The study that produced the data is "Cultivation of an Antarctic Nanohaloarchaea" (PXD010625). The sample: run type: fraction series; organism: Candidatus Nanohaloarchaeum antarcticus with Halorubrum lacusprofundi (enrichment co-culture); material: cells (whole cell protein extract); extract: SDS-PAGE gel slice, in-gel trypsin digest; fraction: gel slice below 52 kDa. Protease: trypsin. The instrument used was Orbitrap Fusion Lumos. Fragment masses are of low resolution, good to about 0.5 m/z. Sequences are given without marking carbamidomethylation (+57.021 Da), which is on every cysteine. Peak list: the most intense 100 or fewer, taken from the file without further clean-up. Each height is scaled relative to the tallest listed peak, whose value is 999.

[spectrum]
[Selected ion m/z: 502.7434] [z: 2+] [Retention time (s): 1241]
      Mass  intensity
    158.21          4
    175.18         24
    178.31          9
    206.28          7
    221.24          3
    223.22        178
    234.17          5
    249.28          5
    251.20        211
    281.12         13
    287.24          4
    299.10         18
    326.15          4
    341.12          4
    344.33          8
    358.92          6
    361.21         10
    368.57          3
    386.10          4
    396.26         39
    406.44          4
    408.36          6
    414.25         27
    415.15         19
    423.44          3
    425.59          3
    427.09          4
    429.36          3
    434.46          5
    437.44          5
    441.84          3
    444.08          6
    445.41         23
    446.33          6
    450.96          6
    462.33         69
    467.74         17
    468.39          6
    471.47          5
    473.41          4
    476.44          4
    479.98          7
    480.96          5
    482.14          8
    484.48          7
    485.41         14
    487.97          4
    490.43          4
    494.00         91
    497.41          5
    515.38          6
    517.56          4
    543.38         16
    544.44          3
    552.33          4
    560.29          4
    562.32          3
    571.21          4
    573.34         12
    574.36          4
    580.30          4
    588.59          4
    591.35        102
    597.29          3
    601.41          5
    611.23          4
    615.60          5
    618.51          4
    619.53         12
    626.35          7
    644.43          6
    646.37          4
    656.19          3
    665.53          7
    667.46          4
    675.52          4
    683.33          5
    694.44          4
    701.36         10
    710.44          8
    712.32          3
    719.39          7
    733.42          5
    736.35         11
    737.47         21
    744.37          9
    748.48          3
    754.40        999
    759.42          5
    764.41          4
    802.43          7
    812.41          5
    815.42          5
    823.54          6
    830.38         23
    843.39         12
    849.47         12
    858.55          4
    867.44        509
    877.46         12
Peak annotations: 175.18 y1, 462.33 y4, 591.35 y5, 754.40 y6, 867.44 y7, 251.20 b2, 414.25 b3, 830.38 b7, 737.47 y6-NH3, 396.26 b3-H2O, 223.22 a2, 494.00 parent-H2O++
Best hit: HLYETGER
P(correct): 0.99
Runners-up: none in contention
Precursor mass error: -0.1 ppm; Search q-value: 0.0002; Stretches of unproven order: T5-E7